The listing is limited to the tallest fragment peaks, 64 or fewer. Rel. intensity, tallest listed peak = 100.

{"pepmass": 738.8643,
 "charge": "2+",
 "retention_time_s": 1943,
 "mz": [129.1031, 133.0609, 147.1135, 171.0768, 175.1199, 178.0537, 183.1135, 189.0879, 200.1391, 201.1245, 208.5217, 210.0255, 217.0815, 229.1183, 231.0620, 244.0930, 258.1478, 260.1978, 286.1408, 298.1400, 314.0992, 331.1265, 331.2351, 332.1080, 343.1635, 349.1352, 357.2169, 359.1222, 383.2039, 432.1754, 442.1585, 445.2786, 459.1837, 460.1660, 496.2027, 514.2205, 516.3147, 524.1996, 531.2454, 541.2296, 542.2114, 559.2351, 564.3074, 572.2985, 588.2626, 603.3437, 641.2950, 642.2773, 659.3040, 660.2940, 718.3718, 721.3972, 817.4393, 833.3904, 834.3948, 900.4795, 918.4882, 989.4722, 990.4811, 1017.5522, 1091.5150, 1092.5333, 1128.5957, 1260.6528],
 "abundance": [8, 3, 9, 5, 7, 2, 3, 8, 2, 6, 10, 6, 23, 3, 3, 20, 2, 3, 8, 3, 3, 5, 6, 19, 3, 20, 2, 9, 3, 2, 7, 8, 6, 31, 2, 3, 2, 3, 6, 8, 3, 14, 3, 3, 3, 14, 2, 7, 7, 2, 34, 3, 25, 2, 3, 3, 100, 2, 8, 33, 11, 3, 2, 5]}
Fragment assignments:
mz,ion
147.1135,y1
260.1978,y2
331.2351,y3
445.2786,y4
516.3147,y5
603.3437,y6
718.3718,y7
817.4393,y8
918.4882,y9
1017.5522,y10
1260.6528,y12
217.0815,b2
332.1080,b3
460.1660,b4
559.2351,b5
660.2940,b6
129.1031,y1-H2O
900.4795,y9-H2O
1128.5957,y11-NH3
564.3074,y11-H2O^2+
314.0992,b3-H2O
442.1585,b4-H2O
541.2296,b5-H2O
542.2114,b5-NH3
642.2773,b6-H2O
189.0879,a2
432.1754,a4
183.1135,internal VT-H2O
201.1245,internal VT
231.0620,internal DD
244.0930,internal DQ
343.1635,internal DQV
359.1222,internal DDQ
First choice: TDDQVTVDSANAIK - almost certain
Mods: none; Formula: C60H101N17O26; Monoisotopic mass: 1475.7104 Da; Share of listed intensity explained: 74%; Backbone bonds with an ion: 12 of 13; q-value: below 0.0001; Source protein: Isocitrate dehydrogenase [NADP] (RAM_04255, A0A9R0U699); Residues: 52-65; Precursor neutral mass: 1475.714 Da; Order not shown by the fragments: T1-D2

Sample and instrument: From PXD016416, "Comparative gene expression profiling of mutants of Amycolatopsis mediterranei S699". Origin (species): Amycolatopsis mediterranei S699. The sample: material: cells. The proteins were cleaved with trypsin. Mass spectrometer used: Q Exactive.